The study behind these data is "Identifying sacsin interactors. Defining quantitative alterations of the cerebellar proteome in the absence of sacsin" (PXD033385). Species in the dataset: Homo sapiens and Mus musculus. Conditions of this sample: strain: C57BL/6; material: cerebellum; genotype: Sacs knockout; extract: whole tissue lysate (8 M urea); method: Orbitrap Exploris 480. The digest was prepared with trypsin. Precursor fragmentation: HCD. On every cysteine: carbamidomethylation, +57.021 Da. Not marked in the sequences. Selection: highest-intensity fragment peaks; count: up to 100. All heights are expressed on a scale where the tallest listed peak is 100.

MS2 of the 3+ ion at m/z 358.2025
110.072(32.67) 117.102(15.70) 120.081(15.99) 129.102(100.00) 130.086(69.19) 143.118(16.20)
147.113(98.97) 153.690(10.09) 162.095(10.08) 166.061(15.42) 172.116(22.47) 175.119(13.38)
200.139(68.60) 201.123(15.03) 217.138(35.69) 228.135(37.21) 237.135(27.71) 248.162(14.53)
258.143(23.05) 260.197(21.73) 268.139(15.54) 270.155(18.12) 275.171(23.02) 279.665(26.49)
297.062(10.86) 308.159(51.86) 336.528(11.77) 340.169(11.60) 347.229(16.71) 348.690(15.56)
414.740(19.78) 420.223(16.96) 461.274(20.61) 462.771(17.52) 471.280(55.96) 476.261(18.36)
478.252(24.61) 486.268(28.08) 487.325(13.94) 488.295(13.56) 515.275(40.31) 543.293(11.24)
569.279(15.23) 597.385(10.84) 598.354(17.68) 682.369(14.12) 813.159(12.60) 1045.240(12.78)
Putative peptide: MIRNPNSLK - 0.99
Mods: none; Elemental formula: C45H81N15O13S; Theoretical neutral mass: 1071.5859 Da; Error: -0.2 ppm; Precursor neutral mass: 1071.586 Da; Residues the ladder does not order: none
Matched peaks:
m/z 129.102: y1-H2O+
m/z 130.086: y1-NH3+
m/z 147.113: y1+
m/z 201.123: b3++
m/z 217.138: a2+
m/z 258.143: b4++
m/z 260.197: y2+
m/z 279.665: y5++
m/z 347.229: y3+
m/z 414.740: y7++
m/z 461.274: y4+
m/z 462.771: y8-NH3++
m/z 471.280: y8++
m/z 515.275: b4+